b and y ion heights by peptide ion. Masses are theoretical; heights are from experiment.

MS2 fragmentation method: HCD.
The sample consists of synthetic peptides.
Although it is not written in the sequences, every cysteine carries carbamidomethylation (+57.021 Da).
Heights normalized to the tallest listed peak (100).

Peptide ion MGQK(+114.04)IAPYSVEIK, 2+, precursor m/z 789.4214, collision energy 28
147.113 8 y1
189.069 2 b2
260.197 13 y2
317.128 8 b3
389.239 10 y3
488.308 3 y4
545.771 2 b9^2
559.266 27 b4
575.340 6 y5
631.361 13 y10^2
659.827 3 b11^2
672.350 39 b5
695.390 10 y11^2
723.901 11 y12^2
738.403 4 y6
743.387 34 b6
835.456 74 y7
906.493 100 y8
1003.503 4 b8
1019.577 52 y9
1090.535 2 b9
1189.603 3 b10
1261.715 16 y10
1318.646 7 b11
1431.730 3 b12

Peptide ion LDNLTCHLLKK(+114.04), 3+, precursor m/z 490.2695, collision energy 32
229.118 48 b2
261.156 69 y1
343.161 30 b3
376.742 16 y5^2
389.251 52 y2
456.245 1 b4
456.758 17 y6^2
484.237 3 b8^2
502.335 41 y3
507.282 50 y7^2
557.293 3 b5
563.824 39 y8^2
604.826 2 b10^2
615.419 30 y4
620.845 62 y9^2
678.359 100 y10^2
752.478 36 y5
854.383 15 b7
912.508 26 y6
967.467 15 b8
1013.556 36 y7
1080.551 1 b9
1126.640 5 y8

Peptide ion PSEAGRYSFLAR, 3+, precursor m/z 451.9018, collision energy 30
175.119 6 y1
185.092 4 b2
485.267 3 y8^2
506.309 1 y4
520.785 17 y9^2
585.307 25 y10^2
593.341 3 y5
628.823 100 y11^2
756.404 3 y6

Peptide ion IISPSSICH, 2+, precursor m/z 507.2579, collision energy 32
156.077 26 y1
227.175 52 b2
314.207 10 b3
316.107 71 y2
350.658 45 y6^2
394.174 13 y7^2
429.191 16 y3
516.224 20 y4
603.255 38 y5
700.308 53 y6
787.340 100 y7
900.424 11 y8